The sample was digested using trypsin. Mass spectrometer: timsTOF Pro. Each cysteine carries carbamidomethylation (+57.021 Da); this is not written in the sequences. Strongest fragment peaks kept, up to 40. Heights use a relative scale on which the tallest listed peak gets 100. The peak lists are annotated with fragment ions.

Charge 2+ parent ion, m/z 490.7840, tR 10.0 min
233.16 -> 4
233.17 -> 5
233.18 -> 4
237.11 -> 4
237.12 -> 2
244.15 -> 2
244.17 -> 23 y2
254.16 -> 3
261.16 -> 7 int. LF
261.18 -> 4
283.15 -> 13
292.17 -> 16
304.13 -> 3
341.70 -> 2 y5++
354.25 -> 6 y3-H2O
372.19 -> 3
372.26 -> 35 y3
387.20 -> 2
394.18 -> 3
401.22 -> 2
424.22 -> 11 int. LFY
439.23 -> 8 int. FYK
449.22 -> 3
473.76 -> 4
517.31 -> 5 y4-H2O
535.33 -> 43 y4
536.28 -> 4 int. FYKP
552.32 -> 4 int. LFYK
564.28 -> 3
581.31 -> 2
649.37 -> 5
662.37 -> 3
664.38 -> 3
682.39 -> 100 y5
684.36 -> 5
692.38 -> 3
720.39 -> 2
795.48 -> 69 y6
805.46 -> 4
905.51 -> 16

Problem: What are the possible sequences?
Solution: GQLFYKPK
Conf.: confident, 99%

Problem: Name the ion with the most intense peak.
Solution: That peak, m/z 682.39, is y5: the last 5 residues (FYKPK), charge 1+.

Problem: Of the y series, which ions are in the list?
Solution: y2, y3, y4, y5 and y6.